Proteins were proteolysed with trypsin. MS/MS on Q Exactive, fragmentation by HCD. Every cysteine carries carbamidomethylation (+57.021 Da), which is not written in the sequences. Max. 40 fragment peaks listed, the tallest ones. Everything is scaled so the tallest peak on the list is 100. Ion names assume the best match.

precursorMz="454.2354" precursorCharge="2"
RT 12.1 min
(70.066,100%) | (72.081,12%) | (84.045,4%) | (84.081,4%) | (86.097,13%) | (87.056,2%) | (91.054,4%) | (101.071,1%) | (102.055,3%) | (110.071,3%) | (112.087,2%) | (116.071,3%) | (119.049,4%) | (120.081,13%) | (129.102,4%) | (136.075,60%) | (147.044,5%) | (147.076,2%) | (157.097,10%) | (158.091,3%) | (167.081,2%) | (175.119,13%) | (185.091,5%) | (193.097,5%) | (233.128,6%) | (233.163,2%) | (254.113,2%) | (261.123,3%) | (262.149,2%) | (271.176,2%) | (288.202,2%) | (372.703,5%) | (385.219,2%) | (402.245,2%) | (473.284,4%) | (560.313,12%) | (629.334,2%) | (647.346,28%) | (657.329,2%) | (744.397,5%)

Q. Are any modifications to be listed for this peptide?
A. Negative.

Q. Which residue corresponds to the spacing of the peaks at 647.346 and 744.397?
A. The spacing comes out at 97.051. That corresponds to proline (P), residue mass 97.053.

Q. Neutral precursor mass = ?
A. The calculation (m/z − 1.00728) × 2 returns 906.456 Da.

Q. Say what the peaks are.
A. y1 +R 175.119, y2 +L 288.202, y3 +N 402.245, y4 +A 473.284, y5 +S 560.313, y6 +S 647.346, y7 +P 744.397, y7 2+ 372.703, b2 +YP 261.123, y1-NH3 158.091, y2-NH3 271.176, y3-NH3 385.219, y6-H2O 629.334, a2 233.128, internal PS-CO 157.097, internal PS-H2O 167.081, internal PS 185.091, imm. P 70.066, imm. L/I 86.097, imm. N 87.056, imm. R-NH3 112.087, imm. Y 136.075

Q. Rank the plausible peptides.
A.
1. YPSSANLR (0.99)

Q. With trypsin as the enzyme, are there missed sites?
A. Count: 0.

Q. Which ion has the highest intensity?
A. Identity of m/z 70.066: imm. P - the immonium ion of proline.